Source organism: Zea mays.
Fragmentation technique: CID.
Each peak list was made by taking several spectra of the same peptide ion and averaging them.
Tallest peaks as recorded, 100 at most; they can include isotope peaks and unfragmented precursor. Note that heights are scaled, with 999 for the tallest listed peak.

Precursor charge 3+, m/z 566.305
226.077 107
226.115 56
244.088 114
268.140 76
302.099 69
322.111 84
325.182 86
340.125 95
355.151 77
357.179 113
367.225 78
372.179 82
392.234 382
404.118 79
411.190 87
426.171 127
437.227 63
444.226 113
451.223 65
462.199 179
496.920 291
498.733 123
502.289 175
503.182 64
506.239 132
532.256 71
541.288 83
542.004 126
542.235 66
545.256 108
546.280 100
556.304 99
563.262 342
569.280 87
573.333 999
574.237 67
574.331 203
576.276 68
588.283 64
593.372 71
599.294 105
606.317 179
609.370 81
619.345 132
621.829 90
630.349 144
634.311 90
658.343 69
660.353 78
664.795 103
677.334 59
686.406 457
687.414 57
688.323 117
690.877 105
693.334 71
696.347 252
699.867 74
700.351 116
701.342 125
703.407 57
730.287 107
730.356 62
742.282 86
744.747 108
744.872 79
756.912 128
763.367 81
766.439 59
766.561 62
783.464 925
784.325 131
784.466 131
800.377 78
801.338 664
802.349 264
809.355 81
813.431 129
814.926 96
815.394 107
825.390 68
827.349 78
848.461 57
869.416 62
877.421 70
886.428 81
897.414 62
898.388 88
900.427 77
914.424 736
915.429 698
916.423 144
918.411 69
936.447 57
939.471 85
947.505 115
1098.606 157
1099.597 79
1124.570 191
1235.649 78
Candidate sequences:
#1 ANLYHSDLPLALQNK (confidence 99%)
Modified residues: none
Calculated mass: 1695.8944 Da
Bond coverage: 9 of 14
Order taken from the database: N2-L3, S6-D7, L12-K15
What each peak is: 502.289 is y4 | 573.333 is y5 | 686.406 is y6 | 783.464 is y7 | 392.234 is y7(2+) | 1098.606 is y10 | 1235.649 is y11 | 699.867 is y12(2+) | 813.431 is y14(2+) | 599.294 is b5 | 801.338 is b7 | 914.424 is b8 | 506.239 is b9(2+) | 1124.570 is b10 | 372.179 is y3-NH3 | 556.304 is y5-NH3 | 766.439 is y7-NH3 | 541.288 is y10-NH3(2+) | 690.877 is y12-H2O(2+) | 444.226 is b4-H2O | 784.325 is b7-NH3 | 897.414 is b8-NH3 | 886.428 is a8 | 322.111 is internal HSD-H2O | 340.125 is internal HSD | 503.182 is internal YHSD | 574.331 is y5 iso1 | 687.414 is y6 iso1 | 784.466 is y7 iso1 | 802.349 is b7 iso1 | 915.429 is b8 iso1 | 916.423 is b8 iso2 | 1099.597 is y10 iso1